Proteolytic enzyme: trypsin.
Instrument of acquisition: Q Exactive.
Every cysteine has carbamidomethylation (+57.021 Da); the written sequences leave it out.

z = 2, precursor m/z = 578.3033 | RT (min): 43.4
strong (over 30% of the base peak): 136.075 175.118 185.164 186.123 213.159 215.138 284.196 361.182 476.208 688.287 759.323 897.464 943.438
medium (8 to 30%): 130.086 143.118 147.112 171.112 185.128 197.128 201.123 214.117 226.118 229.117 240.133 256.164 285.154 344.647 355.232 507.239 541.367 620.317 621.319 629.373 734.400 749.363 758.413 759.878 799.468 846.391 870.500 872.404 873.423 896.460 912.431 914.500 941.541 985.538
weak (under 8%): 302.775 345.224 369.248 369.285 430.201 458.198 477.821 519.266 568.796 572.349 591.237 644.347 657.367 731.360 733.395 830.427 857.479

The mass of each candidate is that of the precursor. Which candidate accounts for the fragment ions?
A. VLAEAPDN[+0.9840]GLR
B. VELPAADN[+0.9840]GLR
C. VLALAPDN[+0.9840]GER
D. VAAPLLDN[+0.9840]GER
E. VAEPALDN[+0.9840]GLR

C, that is, VLALAPDN[+0.9840]GER. Matched b and y ions stand at 6 for A, 3 for B, 11 for C, 5 for D and 3 for E.

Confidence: 99%
Identified fragments: 175.118: y1, 185.164: a2, 213.159: b2, 256.164: int. ALA, 284.196: b3, 344.647: y6^2, 361.182: y3, 369.248: int. LALA, 458.198: y4-18, 476.208: y4, 591.237: y5, 688.287: y6, 759.323: y7, 872.404: y8, 943.438: y9